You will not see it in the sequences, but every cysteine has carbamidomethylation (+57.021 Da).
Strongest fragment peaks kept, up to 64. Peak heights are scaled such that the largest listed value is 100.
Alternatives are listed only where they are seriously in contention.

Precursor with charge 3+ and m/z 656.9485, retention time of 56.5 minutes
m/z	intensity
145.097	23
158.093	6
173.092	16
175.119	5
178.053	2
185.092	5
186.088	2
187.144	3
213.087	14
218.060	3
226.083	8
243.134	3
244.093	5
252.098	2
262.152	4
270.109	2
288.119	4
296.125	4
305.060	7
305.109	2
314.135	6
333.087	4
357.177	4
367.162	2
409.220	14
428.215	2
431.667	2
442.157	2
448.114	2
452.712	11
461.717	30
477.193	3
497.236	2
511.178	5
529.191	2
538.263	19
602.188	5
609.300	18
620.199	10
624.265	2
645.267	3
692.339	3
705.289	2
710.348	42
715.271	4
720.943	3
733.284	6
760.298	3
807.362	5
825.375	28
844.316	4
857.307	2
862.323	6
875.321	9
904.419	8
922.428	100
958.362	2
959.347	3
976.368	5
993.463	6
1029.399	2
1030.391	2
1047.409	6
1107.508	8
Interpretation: TADDGCLENAPDTAEFSR
Confidence: 0.99
Mods: only the fixed ones | Precursor error: +3.5 ppm | Intensity explained: 90% | Cleavages seen: 14 of 17 | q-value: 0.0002 | Source protein: Neuroendocrine protein 7B2 (Scg5, P12961) | Organism: Mus musculus | Precursor neutral mass: 1967.824 Da
Matched peaks: {"922.428": "y8", "710.348": "y6", "461.717": "y8^2", "825.375": "y7", "145.097": "a2", "538.263": "y4", "609.300": "y5", "173.092": "b2", "409.220": "y3", "213.087": "PD internal", "452.712": "y8-H2O^2", "620.199": "b6", "226.083": "EN-H2O internal", "904.419": "y8-H2O", "1107.508": "y10", "993.463": "y9", "733.284": "b7", "1047.409": "b10", "314.135": "PDT internal", "862.323": "b8", "158.093": "y1-NH3", "175.119": "y1", "807.362": "y7-H2O", "244.093": "EN internal", "185.092": "PD-CO internal", "976.368": "b9", "602.188": "b6-H2O", "333.087": "DGC internal", "715.271": "b7-H2O", "288.119": "b3", "262.152": "y2", "844.316": "b8-H2O", "296.125": "PDT-H2O internal", "357.177": "LEN internal", "243.134": "LE internal", "959.347": "b9-NH3", "692.339": "y6-H2O", "218.060": "GC internal", "270.109": "b3-H2O", "448.114": "DDGC internal", "958.362": "b9-H2O", "442.157": "b5-H2O", "428.215": "LENA internal", "186.088": "NA internal", "705.289": "a7", "497.236": "y9^2", "1029.399": "b10-H2O"}

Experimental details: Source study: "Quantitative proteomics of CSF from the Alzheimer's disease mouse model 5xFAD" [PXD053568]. Derived from Mus musculus. Sample conditions: material: cerebrospinal fluid. Peptides were produced with trypsin as the protease. Instrument: Q Exactive HF (fragmentation by HCD).